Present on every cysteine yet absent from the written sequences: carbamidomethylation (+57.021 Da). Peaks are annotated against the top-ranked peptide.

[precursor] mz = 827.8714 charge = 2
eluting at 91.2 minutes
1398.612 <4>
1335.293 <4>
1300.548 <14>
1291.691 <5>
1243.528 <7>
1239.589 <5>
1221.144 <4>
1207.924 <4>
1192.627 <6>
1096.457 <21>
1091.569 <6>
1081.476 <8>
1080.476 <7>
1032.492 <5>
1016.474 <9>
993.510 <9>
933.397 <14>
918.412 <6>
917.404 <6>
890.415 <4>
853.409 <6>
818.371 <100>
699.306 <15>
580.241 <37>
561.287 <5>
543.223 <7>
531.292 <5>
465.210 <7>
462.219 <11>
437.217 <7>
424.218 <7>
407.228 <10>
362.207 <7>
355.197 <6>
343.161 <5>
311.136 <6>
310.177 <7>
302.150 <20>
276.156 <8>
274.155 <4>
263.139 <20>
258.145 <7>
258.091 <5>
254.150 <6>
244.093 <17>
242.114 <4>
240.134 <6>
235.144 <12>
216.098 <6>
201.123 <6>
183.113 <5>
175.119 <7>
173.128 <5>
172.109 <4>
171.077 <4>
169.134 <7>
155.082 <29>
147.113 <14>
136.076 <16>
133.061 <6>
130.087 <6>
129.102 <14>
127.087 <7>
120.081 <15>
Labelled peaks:
y1 +K 147.113
y2 +E 276.156
y4 +GE 462.219
y5 +V 561.287
y7 +PC 818.371
y8 +D 933.397
y9 +Y 1096.457
y10 +F 1243.528
y11 +G 1300.548
y12^2+ +P 699.306
b3 +SGL 258.145
b4 +P 355.197
y1-H2O 129.102
y1-NH3 130.087
b3-H2O 240.134
internal PG-CO 127.087
internal PG 155.082
internal PC 258.091
internal PGF 302.150
internal PGFY 465.210
internal PCVGE 543.223
internal PGFYD 580.241
immonium F 120.081
immonium Y 136.076
What it could be:
  SGLPGFYDPCVGEEK - 0.98
PTMs: only the fixed ones
Theoretical neutral mass: 1653.7345 Da
Share of listed intensity explained: 59%
Backbone bonds with an ion: 10 of 14
Protein match: DnaJ homolog subfamily C member 11 (dnajc11a, A0A8C4GPD8)
Protein positions: 509-523
Species: Dicentrarchus labrax

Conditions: This sample is of Dicentrarchus labrax origin. Conditions of this sample: material: liver; time: 85 days of feeding. Enzymatic digestion was performed using trypsin. MS instrument: Q Exactive.